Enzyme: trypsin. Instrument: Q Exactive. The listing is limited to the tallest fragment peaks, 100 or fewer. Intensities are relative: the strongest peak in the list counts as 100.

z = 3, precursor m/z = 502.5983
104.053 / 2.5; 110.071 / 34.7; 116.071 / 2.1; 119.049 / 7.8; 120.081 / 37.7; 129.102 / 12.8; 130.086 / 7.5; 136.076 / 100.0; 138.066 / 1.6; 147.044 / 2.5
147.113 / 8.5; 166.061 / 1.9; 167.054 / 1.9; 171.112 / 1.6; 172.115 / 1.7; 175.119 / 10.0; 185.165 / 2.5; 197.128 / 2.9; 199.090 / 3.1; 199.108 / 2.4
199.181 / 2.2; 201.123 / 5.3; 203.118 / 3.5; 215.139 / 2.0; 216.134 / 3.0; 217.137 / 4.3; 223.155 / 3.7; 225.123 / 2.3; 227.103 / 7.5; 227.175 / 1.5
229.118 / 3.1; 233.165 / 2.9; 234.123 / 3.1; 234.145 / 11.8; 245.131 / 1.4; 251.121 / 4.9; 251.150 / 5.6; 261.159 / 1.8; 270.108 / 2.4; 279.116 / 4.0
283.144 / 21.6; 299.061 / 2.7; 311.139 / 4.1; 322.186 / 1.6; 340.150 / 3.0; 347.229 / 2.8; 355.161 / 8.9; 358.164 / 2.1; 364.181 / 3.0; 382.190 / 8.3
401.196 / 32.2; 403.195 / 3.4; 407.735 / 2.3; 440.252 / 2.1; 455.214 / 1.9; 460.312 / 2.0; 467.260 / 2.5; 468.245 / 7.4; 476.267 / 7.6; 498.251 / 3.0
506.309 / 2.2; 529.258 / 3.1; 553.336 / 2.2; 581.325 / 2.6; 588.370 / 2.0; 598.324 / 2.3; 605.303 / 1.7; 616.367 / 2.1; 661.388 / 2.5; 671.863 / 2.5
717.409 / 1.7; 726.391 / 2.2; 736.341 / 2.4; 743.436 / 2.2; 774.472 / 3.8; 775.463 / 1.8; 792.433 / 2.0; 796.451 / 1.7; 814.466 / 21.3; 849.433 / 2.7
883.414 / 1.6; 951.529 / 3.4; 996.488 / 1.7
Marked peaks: 147.113 [y1 +K], 234.145 [y2 +S], 347.229 [y3 +L], 460.312 [y4 +I], 588.370 [y5 +Q], 717.409 [y6 +E], 814.466 [y7 +P], 407.735 [y7 2+], 951.529 [y8 +H], 476.267 [y8 2+], 598.324 [y10 2+ +ML], 671.863 [y11 2+ +F], 311.139 [b2 +YF], 129.102 [y1-H2O], 130.086 [y1-NH3], 216.134 [y2-H2O], 796.451 [y7-H2O], 467.260 [y8-H2O 2+], 283.144 [a2], 199.108 [PE-CO internal], 199.181 [IL-CO internal], 201.123 [LS internal], 217.137 [ML-CO internal], 223.155 [LH-CO internal], 227.103 [PE internal], 227.175 [IL internal], 245.131 [ML internal], 251.121 [FM-CO internal], 251.150 [LH internal], 279.116 [FM internal], 355.161 [PEQ internal], 382.190 [MLH internal], 468.245 [PEQI internal], 529.258 [FMLH internal], 581.325 [PEQIL internal], 104.053 [imm. M], 110.071 [imm. H], 120.081 [imm. F], 136.076 [imm. Y]
Proposed sequence: YFMLHPEQILSK [0.99]
PTMs: none
Explained intensity: 72%